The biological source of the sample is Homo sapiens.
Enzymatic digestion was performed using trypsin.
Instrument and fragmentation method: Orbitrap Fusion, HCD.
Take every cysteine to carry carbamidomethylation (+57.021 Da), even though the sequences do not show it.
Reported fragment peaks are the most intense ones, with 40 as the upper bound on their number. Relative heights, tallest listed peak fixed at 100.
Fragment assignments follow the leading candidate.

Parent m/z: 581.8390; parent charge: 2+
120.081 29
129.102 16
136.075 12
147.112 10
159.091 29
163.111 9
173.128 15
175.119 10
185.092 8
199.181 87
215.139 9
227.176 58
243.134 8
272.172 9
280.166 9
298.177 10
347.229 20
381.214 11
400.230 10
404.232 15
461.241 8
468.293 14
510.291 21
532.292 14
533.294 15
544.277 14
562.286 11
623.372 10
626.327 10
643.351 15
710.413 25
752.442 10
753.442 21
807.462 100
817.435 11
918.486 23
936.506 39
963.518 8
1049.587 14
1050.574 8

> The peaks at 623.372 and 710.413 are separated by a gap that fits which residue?
Here the gap is 87.041, a match for serine (S) with its residue mass of 87.032.

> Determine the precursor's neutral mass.
Using (m/z − 1.00728) × 2, the mass is 1161.663 Da.

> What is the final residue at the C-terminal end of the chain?
Lysine [K].

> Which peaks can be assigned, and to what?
[(129.102, "y1-H2O"), (136.075, "immonium Y"), (147.112, "y1"), (185.092, "int(PS)"), (199.181, "a2"), (215.139, "int(LE-CO)"), (227.176, "b2"), (243.134, "int(LE)"), (280.166, "int(PSL-H2O)"), (298.177, "int(PSL)"), (347.229, "y3"), (404.232, "y7²⁺"), (461.241, "int(PSLY)"), (510.291, "y4"), (562.286, "int(PSLYT)"), (623.372, "y5"), (710.413, "y6"), (807.462, "y7"), (918.486, "y8-H2O"), (936.506, "y8"), (1049.587, "y9")]

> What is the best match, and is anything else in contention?
ILEPSLYTVK - 99%

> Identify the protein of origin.
Coatomer subunit zeta-1 (COPZ1, P61923), residues 5 to 14.

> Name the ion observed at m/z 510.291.
The ion y4 gives the peak at m/z 510.291; it corresponds to the last 4 residues (YTVK), charge 1+.

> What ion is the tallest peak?
Assignment for m/z 807.462: y7, i.e. the last 7 residues (PSLYTVK), charge 1+.